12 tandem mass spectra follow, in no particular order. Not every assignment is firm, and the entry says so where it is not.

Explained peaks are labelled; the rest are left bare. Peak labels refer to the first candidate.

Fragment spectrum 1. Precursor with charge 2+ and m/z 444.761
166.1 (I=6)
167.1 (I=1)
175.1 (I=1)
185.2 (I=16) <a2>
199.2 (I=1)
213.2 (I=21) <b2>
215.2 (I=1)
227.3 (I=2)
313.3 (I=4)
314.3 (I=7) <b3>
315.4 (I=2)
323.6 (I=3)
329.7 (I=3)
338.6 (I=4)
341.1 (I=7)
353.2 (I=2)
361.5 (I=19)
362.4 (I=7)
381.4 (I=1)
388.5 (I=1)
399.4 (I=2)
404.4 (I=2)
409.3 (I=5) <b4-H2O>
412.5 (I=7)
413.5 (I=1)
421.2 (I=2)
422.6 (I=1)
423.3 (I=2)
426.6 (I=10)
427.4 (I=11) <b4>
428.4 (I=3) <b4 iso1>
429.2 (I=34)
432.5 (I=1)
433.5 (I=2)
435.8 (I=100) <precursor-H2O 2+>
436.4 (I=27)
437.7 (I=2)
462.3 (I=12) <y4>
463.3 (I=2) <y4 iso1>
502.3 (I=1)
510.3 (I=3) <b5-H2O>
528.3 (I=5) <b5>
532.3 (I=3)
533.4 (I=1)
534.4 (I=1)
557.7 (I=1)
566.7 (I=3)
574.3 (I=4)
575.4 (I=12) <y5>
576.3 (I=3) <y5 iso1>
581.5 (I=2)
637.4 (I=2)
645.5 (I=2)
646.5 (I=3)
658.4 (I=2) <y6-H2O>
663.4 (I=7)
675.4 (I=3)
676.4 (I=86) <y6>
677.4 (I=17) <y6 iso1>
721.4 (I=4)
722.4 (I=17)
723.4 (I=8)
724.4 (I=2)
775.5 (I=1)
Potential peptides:
1. IVTLTGER (0.90)
Chemical formula: C38H69N11O13
Monoisotopic mass: 887.5076 Da
Bond coverage: 4 of 7
Observed mass: 887.507 Da

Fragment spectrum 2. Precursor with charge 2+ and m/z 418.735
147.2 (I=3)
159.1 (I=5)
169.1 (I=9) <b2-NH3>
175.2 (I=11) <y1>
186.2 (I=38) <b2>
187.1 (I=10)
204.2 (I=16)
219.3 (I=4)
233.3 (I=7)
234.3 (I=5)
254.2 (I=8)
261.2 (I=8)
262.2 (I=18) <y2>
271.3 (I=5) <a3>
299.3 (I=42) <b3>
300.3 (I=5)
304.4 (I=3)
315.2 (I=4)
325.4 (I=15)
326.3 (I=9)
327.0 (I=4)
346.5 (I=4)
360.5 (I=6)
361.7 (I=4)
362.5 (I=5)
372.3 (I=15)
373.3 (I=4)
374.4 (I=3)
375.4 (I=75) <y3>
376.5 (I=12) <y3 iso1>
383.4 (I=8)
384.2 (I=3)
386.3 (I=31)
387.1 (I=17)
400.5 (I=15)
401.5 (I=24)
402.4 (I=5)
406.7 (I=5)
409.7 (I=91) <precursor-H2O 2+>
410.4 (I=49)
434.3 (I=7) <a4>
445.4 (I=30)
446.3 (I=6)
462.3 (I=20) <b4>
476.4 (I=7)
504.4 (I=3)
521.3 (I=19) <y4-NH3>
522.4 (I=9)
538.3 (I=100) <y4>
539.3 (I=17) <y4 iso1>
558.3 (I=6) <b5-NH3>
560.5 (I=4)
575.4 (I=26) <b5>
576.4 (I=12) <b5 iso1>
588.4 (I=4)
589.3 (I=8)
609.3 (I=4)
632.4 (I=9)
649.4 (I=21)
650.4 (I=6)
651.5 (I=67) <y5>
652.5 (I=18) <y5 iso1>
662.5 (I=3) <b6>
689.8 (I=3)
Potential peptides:
1. ANLYLSR (0.95)
Chemical formula: C37H61N11O11
Monoisotopic mass: 835.4552 Da
Bond coverage: 5 of 6
Observed mass: 835.455 Da

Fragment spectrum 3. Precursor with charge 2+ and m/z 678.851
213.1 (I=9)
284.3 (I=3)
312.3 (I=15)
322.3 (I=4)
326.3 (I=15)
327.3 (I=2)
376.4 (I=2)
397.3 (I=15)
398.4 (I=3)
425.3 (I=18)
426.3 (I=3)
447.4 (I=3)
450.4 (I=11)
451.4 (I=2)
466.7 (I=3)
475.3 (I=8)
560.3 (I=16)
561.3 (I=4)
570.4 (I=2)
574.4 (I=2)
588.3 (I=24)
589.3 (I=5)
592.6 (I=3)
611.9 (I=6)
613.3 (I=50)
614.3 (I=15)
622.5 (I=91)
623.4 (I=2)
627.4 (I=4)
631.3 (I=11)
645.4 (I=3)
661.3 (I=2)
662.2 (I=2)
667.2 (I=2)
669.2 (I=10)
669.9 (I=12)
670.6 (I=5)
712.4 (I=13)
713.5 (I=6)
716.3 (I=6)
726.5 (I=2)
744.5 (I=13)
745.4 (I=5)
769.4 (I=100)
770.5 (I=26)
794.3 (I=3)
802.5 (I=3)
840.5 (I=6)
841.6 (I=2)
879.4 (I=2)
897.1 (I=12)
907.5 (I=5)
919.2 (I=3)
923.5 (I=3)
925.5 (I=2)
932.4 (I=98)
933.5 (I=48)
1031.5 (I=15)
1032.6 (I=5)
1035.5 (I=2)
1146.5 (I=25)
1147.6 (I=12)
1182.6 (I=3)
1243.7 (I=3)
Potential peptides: not identified
Observed mass: 1355.687 Da

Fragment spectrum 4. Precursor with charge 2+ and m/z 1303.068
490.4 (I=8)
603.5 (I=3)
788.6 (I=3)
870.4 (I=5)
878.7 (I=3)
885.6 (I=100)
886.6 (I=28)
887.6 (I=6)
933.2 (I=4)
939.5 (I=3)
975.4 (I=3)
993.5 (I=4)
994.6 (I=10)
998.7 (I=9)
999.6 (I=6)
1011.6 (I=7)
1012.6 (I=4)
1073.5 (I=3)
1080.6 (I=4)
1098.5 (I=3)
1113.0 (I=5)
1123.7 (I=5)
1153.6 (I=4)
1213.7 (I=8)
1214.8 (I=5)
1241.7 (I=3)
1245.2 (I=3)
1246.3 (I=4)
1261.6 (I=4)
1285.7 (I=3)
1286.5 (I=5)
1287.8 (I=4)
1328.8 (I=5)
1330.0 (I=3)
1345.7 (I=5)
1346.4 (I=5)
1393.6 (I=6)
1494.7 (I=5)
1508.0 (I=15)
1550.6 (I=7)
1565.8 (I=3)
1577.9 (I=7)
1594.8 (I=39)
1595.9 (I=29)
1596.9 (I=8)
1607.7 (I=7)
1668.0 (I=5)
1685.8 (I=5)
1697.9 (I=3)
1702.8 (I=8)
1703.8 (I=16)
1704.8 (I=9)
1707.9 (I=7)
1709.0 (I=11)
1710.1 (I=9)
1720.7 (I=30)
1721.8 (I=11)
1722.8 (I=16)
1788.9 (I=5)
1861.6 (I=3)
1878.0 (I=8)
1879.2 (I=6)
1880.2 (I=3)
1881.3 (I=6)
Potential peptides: unassigned
Observed mass: 2604.121 Da

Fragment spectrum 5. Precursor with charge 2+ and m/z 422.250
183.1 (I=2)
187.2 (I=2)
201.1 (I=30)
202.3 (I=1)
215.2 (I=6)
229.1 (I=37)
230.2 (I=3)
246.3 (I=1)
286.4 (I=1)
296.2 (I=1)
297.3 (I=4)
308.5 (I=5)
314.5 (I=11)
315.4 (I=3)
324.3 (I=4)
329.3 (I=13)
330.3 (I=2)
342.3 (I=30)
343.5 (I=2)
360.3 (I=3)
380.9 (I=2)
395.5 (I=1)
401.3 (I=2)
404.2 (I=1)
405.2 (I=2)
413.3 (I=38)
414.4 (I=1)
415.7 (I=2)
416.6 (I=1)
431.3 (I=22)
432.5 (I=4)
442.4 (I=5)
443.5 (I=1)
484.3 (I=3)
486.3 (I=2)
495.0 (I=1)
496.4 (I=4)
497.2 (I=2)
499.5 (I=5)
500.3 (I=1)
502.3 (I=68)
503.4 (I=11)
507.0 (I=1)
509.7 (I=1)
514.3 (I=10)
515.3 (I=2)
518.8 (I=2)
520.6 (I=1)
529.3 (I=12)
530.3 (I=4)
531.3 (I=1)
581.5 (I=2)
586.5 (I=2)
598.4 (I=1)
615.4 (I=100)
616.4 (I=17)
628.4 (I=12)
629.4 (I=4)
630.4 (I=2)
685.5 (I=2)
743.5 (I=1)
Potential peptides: no peptide assigned
Observed mass: 842.485 Da

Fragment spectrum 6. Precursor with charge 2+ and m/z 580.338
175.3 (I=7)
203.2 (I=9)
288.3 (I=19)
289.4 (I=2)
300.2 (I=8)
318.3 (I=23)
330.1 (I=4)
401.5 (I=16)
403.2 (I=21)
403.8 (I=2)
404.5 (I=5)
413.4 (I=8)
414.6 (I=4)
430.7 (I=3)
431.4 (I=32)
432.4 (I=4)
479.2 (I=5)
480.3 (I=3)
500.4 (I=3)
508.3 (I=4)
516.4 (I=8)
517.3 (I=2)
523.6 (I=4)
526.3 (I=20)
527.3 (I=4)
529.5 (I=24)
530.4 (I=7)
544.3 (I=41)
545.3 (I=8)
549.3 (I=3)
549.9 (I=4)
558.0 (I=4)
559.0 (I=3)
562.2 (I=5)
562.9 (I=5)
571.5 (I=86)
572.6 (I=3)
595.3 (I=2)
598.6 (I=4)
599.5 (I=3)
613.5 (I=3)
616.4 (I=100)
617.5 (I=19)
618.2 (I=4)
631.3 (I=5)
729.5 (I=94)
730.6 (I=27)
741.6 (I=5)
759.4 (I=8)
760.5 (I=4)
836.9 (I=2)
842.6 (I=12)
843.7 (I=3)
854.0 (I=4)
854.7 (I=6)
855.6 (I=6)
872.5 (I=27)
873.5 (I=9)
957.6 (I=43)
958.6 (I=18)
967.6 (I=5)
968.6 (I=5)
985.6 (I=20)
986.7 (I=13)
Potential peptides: unidentified
Observed mass: 1158.661 Da

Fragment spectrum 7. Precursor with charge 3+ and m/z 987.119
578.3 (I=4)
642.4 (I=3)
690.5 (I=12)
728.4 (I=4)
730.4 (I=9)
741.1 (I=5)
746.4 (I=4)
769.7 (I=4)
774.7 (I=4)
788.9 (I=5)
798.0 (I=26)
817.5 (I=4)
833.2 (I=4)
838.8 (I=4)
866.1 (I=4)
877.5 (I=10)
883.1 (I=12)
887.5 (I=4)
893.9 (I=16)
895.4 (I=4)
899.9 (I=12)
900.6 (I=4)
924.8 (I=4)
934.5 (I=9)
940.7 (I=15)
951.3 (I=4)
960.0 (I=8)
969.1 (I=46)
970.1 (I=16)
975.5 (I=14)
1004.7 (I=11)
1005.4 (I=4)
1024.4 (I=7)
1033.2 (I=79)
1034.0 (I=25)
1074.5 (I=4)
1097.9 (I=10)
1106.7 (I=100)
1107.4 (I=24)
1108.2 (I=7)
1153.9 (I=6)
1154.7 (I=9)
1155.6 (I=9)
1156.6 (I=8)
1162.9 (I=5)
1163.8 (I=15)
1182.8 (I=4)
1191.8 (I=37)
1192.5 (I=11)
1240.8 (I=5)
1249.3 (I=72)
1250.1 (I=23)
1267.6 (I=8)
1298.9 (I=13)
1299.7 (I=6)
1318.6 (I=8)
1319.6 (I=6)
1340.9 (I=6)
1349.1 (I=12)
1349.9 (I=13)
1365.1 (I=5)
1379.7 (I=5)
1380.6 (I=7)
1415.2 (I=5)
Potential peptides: no confident match
Observed mass: 2958.335 Da

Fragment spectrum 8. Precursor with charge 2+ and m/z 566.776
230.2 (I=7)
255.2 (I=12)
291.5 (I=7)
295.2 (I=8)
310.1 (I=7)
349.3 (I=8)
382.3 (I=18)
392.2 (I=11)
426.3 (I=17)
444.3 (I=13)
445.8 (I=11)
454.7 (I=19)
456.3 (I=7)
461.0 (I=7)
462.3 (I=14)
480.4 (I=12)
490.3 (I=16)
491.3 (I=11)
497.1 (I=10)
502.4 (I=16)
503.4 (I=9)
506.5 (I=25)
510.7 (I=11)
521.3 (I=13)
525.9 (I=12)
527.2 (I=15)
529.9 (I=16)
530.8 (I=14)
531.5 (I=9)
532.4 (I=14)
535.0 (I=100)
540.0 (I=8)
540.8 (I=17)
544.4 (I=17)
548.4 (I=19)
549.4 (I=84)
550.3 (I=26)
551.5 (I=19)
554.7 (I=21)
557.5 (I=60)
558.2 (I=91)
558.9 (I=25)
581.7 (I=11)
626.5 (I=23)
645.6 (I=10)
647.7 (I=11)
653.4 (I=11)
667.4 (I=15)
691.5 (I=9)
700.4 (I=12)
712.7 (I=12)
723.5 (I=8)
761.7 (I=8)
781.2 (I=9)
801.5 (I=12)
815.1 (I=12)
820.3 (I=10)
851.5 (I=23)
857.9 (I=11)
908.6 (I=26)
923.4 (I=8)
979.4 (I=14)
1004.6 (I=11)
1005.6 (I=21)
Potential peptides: no reliable match
Observed mass: 1131.537 Da

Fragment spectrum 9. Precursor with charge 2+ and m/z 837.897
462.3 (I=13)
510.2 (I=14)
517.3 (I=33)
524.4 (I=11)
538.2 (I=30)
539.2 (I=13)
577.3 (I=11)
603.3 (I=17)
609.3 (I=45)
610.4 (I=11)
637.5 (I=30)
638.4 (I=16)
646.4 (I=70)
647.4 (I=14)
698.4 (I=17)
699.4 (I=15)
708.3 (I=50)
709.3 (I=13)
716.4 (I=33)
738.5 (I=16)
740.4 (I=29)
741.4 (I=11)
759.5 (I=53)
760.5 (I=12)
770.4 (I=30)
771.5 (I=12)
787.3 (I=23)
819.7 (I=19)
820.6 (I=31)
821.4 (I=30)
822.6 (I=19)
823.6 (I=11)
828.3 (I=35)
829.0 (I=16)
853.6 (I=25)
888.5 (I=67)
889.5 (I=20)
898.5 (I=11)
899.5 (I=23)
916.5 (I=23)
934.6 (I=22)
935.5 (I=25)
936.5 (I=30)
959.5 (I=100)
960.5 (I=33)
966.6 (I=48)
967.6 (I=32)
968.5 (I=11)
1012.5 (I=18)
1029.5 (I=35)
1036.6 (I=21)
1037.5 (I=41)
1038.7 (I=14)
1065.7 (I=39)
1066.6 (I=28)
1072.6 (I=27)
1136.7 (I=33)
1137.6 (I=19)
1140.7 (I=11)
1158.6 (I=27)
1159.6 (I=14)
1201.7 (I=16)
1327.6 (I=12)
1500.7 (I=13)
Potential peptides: unknown
Observed mass: 1673.779 Da

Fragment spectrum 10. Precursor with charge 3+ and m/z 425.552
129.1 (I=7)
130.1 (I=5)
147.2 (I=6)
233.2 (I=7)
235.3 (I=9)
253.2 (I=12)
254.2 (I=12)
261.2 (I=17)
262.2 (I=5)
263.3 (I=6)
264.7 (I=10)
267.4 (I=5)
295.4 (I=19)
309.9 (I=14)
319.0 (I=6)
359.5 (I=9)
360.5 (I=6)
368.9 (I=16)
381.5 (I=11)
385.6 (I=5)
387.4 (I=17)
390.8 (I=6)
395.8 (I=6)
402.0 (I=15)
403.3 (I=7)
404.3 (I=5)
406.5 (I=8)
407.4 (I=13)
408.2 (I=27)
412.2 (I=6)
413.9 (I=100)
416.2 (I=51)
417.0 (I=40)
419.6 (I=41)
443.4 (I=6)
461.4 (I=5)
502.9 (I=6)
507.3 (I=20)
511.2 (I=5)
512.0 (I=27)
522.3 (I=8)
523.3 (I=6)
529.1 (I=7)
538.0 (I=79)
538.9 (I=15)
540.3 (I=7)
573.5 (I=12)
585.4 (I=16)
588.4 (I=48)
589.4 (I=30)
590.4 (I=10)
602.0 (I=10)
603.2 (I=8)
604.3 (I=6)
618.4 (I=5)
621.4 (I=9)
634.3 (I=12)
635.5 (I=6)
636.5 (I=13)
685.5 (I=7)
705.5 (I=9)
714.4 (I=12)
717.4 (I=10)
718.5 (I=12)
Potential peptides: no peptide assigned
Observed mass: 1273.634 Da

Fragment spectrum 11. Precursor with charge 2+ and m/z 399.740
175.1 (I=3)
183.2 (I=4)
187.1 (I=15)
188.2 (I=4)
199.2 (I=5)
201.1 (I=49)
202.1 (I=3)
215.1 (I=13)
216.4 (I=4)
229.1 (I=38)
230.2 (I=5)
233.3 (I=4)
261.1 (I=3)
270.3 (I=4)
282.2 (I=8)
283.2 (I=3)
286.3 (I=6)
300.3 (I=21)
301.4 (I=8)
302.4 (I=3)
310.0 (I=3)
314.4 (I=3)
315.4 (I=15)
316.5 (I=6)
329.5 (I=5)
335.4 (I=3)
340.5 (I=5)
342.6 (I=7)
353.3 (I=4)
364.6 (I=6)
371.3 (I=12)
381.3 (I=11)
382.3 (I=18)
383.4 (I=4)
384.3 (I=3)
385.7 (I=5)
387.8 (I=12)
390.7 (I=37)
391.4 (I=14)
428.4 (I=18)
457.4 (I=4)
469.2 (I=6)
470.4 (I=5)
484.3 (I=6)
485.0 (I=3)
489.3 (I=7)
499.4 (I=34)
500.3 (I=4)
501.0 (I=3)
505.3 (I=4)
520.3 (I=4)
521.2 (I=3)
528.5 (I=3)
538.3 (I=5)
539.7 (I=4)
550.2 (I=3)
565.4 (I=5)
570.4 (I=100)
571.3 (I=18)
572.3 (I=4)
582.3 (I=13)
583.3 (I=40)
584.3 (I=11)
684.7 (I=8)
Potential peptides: no peptide assigned
Observed mass: 797.465 Da

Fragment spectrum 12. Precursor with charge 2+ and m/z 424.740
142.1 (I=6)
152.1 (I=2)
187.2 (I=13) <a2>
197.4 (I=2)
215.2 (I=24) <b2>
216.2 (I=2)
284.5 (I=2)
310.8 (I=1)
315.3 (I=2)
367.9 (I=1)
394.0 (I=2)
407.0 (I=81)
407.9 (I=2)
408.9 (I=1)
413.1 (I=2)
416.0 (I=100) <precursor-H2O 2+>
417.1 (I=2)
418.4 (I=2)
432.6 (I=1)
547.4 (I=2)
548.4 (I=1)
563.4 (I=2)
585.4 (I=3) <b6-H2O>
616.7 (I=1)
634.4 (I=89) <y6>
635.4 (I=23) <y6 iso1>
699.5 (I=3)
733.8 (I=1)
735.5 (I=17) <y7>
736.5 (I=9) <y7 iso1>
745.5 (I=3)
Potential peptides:
1. ITSDSVVK (0.80)
2. anything else (0.20)
Observed mass: 847.465 Da

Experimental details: Species in the dataset: Bathymodiolus thermophilus and Bathymodiolus azoricus. The sample: material: gill tissue. Cleaved with trypsin. The fragment scans are low resolution (about ±0.5 m/z).